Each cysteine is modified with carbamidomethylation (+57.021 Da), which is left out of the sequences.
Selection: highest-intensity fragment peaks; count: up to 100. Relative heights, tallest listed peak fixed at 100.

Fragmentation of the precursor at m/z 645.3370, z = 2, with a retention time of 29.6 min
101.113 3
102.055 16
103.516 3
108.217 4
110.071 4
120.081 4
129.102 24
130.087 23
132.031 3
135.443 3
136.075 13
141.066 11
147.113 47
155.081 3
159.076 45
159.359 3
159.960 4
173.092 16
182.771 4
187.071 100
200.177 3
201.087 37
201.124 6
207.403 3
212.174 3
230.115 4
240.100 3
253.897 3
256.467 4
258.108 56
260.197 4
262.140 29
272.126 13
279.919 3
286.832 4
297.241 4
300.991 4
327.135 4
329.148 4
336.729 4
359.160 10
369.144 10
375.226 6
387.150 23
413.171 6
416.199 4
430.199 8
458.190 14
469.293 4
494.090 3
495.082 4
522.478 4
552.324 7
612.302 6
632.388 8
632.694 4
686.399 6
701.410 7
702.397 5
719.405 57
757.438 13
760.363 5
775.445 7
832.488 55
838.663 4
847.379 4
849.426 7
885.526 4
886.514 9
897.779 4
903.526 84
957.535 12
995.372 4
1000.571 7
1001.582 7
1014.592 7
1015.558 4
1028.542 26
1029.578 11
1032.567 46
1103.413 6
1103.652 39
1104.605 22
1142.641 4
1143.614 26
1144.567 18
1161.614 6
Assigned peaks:
* 147.113 = y1
* 262.140 = y2
* 375.226 = y3
* 719.405 = y6
* 832.488 = y7
* 903.526 = y8
* 1032.567 = y9
* 187.071 = b2
* 258.108 = b3
* 387.150 = b4
* 458.190 = b5
* 1028.542 = b10
* 129.102 = y1-H2O
* 130.087 = y1-NH3
* 240.100 = b3-H2O
* 369.144 = b4-H2O
* 159.076 = a2
* 230.115 = a3
* 173.092 = internal-EA-CO
* 201.087 = internal-EA
* 201.124 = internal-LS
* 272.126 = internal-AEA
* 102.055 = imm. E
Proposed peptide: GEAEALSRTLDK
Estimated probability: 99%
Calculated mass: 1288.6623 Da
Precursor mass error: -2.2 ppm
Protein: Partner of Y14 and mago (PYM1, Q9BRP8)
Location: 104-115

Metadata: Sample: Homo sapiens. Cleavage enzyme: trypsin. Fragmentation used: HCD.